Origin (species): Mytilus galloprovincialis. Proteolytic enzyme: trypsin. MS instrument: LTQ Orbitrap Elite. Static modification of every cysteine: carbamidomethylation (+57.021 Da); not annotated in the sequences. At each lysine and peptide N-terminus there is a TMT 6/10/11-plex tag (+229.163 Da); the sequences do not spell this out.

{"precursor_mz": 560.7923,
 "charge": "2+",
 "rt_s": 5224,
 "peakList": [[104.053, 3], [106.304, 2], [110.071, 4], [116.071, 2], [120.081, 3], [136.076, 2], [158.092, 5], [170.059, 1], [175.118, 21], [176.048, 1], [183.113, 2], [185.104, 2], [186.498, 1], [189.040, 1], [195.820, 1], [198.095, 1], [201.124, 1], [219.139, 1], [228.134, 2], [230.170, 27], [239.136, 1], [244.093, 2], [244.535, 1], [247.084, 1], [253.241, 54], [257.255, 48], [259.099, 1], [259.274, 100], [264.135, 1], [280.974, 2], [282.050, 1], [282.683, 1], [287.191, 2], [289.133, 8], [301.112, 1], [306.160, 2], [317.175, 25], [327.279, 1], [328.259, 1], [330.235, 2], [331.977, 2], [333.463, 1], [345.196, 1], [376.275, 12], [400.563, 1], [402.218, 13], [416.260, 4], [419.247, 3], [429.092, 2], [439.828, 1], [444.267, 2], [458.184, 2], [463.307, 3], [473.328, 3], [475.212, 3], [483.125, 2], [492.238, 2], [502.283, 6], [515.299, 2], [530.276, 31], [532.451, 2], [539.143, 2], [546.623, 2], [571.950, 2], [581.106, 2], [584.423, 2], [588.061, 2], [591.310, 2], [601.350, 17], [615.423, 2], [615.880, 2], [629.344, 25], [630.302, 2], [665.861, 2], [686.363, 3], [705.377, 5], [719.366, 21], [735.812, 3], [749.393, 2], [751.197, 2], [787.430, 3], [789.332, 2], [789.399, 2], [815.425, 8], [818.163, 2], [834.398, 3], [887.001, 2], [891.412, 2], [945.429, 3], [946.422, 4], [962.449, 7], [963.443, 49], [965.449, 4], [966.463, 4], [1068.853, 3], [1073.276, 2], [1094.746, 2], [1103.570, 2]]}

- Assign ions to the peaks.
  b3 530.276; cleaved tag 230.170; b4 629.344; y1 175.118; y5 719.366; a4 601.350; b2 402.218; y2-NH3 289.133; b5 815.425; a3 502.283; y1-NH3 158.092; a5 787.430; imm(M) 104.053; y3-NH3 475.212; y6 834.398; y3 492.238; y2 306.160; y4 591.310; b1 287.191

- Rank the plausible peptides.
  - GDQVWMR [99%]

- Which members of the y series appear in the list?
  y1, y2, y3, y4, y5 and y6.

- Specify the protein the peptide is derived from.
  Putative C1q domain containing protein MgC1q15 (MgC1q15, F0V452), residues 145 to 151 (not unique: other genes encoding it, 1).

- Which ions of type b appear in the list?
  b1, b2, b3, b4 and b5.